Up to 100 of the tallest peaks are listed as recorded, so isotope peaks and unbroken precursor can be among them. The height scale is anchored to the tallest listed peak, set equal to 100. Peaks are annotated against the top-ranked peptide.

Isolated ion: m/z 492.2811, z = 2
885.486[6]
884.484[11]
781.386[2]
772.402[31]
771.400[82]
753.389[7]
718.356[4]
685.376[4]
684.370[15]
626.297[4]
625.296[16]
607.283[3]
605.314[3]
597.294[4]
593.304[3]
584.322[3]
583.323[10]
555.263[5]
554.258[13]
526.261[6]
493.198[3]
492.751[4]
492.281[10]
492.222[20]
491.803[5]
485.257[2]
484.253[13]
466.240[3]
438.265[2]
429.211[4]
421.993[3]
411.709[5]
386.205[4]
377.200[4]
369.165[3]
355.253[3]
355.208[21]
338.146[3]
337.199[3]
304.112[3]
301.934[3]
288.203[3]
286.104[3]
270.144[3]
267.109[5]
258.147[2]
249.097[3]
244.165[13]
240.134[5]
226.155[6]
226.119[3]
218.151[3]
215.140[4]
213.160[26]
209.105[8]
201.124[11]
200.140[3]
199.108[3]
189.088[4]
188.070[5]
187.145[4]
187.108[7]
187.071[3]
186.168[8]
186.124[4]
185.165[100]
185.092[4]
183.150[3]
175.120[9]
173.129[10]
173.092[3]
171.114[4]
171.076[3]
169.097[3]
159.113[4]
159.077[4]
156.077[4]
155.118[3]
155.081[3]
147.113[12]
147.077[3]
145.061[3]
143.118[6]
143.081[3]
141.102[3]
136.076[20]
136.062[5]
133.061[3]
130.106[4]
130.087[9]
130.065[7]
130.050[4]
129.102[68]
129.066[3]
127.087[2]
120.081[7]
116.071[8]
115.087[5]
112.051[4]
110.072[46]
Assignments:
- y_1 +K, 147.113
- y_2 +A, 218.151
- y_3 +H, 355.208
- y_4 +E, 484.253
- y_5 +V, 583.323
- y_6 +T, 684.370
- y_7 +S, 771.400
- y_7++, 386.205
- y_8 +L, 884.484
- b_2 +VL, 213.160
- y_1-H2O, 129.102
- y_1-NH3, 130.087
- y_2-H2O, 200.140
- y_2-NH3, 201.124
- y_3-H2O, 337.199
- y_4-H2O, 466.240
- y_7-H2O, 753.389
- y_7-H2O++, 377.200
- a_2, 185.165
- p++, 492.281
- int. ST-H2O, 171.076
- int. ST, 189.088
- int. HA, 209.105
- int. EH-H2O, 249.097
- int. EH, 267.109
- int. EHA, 338.146
- Imm-H, 110.072
- a_2 isotope, 186.168
- y_4 isotope, 485.257
- y_5 isotope, 584.322
- y_6 isotope, 685.376
- y_7 isotope, 772.402
- y_8 isotope, 885.486
Putative peptide: VLSTVEHAK [0.99]
Elemental formula: C43H74N12O14 | Calculated mass: 982.5447 Da | Bond coverage: 8 of 8 | Neutral mass: 982.548 Da

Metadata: Peptides were generated by digestion with trypsin. Mass spectrometer Q Exactive, fragmentation HCD.